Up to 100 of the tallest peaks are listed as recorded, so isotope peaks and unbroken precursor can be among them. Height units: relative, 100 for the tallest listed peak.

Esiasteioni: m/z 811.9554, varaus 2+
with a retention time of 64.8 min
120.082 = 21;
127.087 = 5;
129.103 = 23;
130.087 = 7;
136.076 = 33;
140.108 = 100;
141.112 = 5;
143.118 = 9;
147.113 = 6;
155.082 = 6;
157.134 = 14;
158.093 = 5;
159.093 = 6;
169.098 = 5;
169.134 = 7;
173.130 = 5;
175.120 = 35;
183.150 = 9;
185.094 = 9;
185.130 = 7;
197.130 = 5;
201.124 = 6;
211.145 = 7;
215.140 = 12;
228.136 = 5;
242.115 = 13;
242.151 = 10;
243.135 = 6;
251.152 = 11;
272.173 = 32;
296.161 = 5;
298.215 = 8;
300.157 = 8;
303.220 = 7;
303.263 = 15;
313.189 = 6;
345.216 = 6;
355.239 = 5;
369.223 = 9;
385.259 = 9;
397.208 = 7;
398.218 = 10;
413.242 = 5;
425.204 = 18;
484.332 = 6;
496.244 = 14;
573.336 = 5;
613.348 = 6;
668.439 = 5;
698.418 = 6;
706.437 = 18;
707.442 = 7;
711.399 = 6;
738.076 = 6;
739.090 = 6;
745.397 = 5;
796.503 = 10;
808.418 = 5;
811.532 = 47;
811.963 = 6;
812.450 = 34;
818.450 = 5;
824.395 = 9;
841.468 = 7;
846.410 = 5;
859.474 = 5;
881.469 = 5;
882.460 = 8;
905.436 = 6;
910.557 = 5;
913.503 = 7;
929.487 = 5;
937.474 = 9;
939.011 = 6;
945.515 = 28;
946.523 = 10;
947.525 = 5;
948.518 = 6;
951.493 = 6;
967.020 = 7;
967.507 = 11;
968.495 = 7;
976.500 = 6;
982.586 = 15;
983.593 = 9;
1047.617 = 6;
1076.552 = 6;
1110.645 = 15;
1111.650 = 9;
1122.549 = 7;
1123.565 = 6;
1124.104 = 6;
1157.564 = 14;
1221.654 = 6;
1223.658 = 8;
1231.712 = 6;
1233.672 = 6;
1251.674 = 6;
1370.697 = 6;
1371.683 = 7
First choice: QAELAQWQK(+56.03)VLPR
Probability correct: 0.85
Runners-up: QALEAQWQK(+56.03)VLPR (confidence 0.05)
Formula: C74H119N21O20 | Calculated mass: 1621.8940 Da | Share of listed intensity explained: 21% | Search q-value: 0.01 | Species: Homo sapiens | Neutral mass: 1621.896 Da
Interpreted peaks, assuming the first:
175.12: y1
272.17: y2
385.26: y3
484.33: y4
668.44: y5
796.50: y6
982.59: y7
1110.65: y8
158.09: y1-NH3
425.20: b4-NH3
496.24: b5-NH3
937.47: b8-H2O
1122.55: b9-NH3
1221.65: b10-NH3
811.96: prec²⁺
159.09: immonium W
983.59: y7+i
1111.65: y8+i

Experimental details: The sample was taken from Homo sapiens. Sample details: strain: U2OS; material: cells (histone gel bands from total extract). The enzyme used for digestion was trypsin. Fragment spectra were generated by HCD and measured on Q Exactive HF.